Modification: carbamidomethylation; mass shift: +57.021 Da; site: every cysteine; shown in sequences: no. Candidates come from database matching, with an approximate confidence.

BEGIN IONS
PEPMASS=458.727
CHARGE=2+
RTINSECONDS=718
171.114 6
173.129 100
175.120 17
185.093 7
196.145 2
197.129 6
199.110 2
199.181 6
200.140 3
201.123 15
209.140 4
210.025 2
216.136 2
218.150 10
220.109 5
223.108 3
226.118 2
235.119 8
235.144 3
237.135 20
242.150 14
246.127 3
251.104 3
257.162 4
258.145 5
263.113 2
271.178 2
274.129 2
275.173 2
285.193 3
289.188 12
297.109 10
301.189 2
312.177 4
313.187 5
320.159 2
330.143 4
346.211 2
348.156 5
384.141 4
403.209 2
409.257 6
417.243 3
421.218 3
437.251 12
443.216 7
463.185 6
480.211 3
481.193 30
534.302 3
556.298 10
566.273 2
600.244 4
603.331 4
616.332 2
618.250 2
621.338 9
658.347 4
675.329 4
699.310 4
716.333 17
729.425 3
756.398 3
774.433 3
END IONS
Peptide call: SLCIMHR
Estimated probability: 0.98
Other contenders: n/a
Chemical formula: C37H65N13O10S2; Monoisotopic mass: 915.4419 Da; Explained intensity: 38%; Precursor neutral mass: 915.439 Da
Explained peaks: {"y1": 175.12, "y2": 312.18, "y3": 443.22, "y4": 556.30, "y5": 716.33, "b2": 201.12, "y5-NH3": 699.31, "a2": 173.13}

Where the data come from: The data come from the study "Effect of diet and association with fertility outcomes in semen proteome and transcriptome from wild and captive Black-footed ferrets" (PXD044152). The analysed material came from Mustela nigripes. Experimental condition: material: semen (pooled by diet group); method: C18 nanoLC 60 min, Orbitrap Exploris 480, data-dependent acquisition. The sample was digested using trypsin.